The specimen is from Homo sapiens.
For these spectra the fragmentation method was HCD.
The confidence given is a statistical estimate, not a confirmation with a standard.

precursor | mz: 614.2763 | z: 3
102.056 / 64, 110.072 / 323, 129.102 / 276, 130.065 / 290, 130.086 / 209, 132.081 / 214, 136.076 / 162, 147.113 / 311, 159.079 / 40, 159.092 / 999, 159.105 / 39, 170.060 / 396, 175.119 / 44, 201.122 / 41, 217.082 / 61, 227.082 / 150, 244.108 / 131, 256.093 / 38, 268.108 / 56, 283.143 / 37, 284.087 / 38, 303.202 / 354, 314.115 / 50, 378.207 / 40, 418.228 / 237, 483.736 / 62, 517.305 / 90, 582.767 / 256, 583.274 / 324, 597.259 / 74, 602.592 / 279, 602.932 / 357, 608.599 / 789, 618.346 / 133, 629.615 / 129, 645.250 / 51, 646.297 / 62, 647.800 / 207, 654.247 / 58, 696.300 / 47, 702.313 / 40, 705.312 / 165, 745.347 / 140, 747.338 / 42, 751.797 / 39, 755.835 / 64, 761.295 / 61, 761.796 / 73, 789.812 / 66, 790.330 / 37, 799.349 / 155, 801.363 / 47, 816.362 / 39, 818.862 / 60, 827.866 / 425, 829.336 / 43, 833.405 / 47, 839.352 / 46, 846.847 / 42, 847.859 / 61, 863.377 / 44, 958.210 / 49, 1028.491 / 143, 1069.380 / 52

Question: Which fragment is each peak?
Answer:
y1	147.11
y3	303.20
y4	418.23
y5	517.31
y6	618.35
y7++	378.21
y10	1028.49
y11++	583.27
y12++	647.80
y13++	705.31
y14++	755.84
y15++	799.35
y16++	827.87
b2	244.11
b16++	847.86
y1-H2O	129.10
y1-NH3	130.09
y13-H2O++	696.30
y14-NH3++	747.34
y16-H2O++	818.86
b10-NH3	1069.38
b12-NH3++	654.25
b14-NH3++	761.30
b15-NH3++	789.81
b16-NH3++	839.35
p-NH3+++	608.60
TV internal	201.12
TN(+0.98) internal	217.08
imm(E)	102.06
imm(H)	110.07
imm(W)	159.09
b14-NH3++ M+1	761.80

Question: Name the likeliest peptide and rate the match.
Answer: WGSTN(+0.98)EHGSEHTVDGVK 99%

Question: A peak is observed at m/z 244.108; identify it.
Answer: The peak at m/z 244.108 belongs to b2, i.e. the first 2 residues (WG), charge 1+.

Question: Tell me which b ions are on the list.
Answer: b2 and b16.

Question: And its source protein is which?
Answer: Carbonic anhydrase 1 (CA1, P00915), residues 98 to 114.

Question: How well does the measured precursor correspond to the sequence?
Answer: Error +2.6 ppm vs. calculated m/z 614.2747.